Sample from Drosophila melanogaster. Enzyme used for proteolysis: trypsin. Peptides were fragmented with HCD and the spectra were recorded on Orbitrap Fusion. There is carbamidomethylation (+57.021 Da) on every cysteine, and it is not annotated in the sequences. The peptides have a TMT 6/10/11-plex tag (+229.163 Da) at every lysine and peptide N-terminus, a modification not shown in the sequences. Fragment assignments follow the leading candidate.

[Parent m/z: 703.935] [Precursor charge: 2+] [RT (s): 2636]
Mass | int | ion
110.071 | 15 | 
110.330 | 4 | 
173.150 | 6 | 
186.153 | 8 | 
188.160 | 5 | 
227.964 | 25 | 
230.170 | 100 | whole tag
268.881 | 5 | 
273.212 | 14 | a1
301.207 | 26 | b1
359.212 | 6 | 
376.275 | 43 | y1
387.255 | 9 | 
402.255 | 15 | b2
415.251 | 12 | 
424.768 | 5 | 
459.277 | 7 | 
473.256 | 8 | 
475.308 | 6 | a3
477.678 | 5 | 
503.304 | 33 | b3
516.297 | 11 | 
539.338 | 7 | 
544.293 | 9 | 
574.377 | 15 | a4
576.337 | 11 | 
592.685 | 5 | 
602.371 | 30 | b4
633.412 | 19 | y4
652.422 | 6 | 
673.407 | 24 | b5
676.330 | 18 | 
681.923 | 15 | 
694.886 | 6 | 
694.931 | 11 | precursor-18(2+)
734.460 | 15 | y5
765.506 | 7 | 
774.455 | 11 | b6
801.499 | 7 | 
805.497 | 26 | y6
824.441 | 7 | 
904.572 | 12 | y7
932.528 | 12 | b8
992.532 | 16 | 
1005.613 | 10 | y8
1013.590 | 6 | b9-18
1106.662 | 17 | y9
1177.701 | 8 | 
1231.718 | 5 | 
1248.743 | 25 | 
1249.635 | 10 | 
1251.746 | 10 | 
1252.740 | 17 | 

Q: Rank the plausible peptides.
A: ATTVATGTVK
Estimated confidence: very strong

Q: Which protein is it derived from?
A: LD14019p (Dmel\CG11307, B5RJJ4), residues 88 to 97.

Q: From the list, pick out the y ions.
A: y1, y4, y5, y6, y7, y8 and y9.